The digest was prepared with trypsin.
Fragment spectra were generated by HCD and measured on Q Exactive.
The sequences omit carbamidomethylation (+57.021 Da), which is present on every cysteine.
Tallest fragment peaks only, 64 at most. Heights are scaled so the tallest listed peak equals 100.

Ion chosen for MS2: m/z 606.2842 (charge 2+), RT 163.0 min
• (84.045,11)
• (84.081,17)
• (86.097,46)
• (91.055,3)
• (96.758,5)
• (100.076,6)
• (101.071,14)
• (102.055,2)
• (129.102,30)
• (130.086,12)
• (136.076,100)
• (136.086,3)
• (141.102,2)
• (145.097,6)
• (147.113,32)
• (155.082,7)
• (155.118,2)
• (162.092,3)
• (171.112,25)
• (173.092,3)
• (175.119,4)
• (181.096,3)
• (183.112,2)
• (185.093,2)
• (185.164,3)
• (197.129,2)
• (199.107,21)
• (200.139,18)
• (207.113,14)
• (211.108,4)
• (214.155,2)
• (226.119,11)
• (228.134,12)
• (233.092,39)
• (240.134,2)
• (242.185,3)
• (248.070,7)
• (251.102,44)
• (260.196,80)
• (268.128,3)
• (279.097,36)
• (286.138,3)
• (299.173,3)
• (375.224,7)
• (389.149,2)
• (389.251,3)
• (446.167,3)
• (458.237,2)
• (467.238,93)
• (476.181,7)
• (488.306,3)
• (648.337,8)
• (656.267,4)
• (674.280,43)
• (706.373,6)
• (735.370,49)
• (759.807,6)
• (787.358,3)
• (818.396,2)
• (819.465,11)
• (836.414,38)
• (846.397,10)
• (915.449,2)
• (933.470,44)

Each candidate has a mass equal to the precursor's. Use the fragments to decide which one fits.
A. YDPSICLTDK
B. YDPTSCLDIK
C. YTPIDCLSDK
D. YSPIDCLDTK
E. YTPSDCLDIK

B, peptide YDPTSCLDIK. Ion matches (b and y): 5 for A, 10 for B, 1 for C, 2 for D and 5 for E.

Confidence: 0.99
Explained peaks: 84.081 [immonium K-NH3]; 86.097 [immonium L/I]; 129.102 [y1-H2O]; 130.086 [y1-NH3]; 136.076 [immonium Y]; 147.113 [y1]; 171.112 [int(PT-CO)]; 181.096 [int(PT-H2O)]; 199.107 [int(PT)]; 242.185 [y2-H2O]; 248.070 [int(SC)]; 251.102 [a2]; 260.196 [y2]; 268.128 [int(PTS-H2O)]; 279.097 [b2]; 286.138 [int(PTS)]; 375.224 [y3]; 389.149 [int(CLD)]; 446.167 [int(PTSC)]; 458.237 [y8-H2O 2+]; 467.238 [y8 2+]; 476.181 [int(SCLD)]; 488.306 [y4]; 648.337 [y5]; 674.280 [int(PTSCLD)]; 735.370 [y6]; 836.414 [y7]; 933.470 [y8]